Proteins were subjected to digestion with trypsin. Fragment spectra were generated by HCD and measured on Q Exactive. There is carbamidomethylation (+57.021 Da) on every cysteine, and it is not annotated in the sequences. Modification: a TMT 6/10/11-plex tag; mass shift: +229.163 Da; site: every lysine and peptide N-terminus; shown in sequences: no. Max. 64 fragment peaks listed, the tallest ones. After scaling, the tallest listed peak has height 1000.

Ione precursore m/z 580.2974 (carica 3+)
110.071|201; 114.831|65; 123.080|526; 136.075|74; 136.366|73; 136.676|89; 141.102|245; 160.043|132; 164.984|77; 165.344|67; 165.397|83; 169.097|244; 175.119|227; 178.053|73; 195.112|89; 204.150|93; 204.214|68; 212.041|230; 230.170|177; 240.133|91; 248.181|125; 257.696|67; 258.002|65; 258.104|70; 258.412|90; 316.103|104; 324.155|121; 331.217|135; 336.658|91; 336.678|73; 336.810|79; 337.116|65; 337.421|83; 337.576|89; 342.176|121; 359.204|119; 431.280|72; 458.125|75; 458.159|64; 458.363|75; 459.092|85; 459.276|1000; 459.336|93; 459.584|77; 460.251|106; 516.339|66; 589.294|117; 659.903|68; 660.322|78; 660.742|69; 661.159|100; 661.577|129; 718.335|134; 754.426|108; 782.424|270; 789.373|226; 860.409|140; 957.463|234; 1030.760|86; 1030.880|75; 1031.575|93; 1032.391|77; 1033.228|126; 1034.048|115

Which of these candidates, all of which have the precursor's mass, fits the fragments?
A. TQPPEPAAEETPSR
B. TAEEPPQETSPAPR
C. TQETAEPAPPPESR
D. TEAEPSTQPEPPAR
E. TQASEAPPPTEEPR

Chosen: A (TQPPEPAAEETPSR).

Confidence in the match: 99%
Annotated peaks: 175.119 y(1) | 230.170 whole tag | 240.133 PAA internal | 324.155 PPE internal | 331.217 b(1) | 342.176 y(3)-NH3 | 359.204 y(3) | 431.280 a(2) | 459.276 b(2) | 460.251 y(4) | 589.294 y(5) | 718.335 y(6) | 754.426 a(5) | 782.424 b(5) | 789.373 y(7) | 860.409 y(8) | 957.463 y(9)